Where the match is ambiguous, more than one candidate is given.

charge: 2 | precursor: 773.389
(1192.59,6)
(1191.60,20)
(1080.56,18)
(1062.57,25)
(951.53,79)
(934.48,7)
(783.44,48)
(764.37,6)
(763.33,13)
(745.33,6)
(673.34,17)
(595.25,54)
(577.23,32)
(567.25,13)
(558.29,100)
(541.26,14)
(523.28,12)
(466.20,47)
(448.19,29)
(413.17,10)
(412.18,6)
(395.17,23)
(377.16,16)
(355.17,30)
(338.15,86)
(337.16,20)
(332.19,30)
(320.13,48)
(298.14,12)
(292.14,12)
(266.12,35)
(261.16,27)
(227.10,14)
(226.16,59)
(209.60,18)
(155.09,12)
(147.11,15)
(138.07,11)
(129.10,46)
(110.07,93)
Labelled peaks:
y1 +K: 147.11
y2 +N: 261.16
y3 +A: 332.19
y5 +PE: 558.29
y7 +PK: 783.44
y9 +PA: 951.53
y10 +E: 1080.56
y12(2+) +HQ: 673.34
b3 +EAH: 338.15
b4 +Q: 466.20
b5 +E: 595.25
b7 +PA: 763.33
y1-H2O: 129.10
y5-NH3: 541.26
y9-NH3: 934.48
y10-H2O: 1062.57
y11-NH3: 1191.60
b3-H2O: 320.13
b4-H2O: 448.19
b5-H2O: 577.23
b7-H2O: 745.33
a5: 567.25
int. PK: 226.16
int. EP: 227.10
int. HQ: 266.12
int. EPA: 298.14
int. AHQ: 337.16
int. HQE-H2O: 377.16
int. HQE: 395.17
int. PEAN: 412.18
immonium H: 110.07
Possible peptides:
  EAHQEPAPKPEANK (secure, 99%)
PTMs: none | Monoisotopic mass: 1544.7583 Da | Bond coverage: 9 of 13 | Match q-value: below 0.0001 | Protein match: Proline rich transmembrane protein 2 (PRRT2, A0ABI7ZEH9) | Residues: 130-143

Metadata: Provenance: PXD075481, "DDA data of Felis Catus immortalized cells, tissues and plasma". Taxonomy: Felis catus. Conditions of this sample: material: brain tissue; health: healthy. The protease here was trypsin. Instrument: Q Exactive HF, HCD.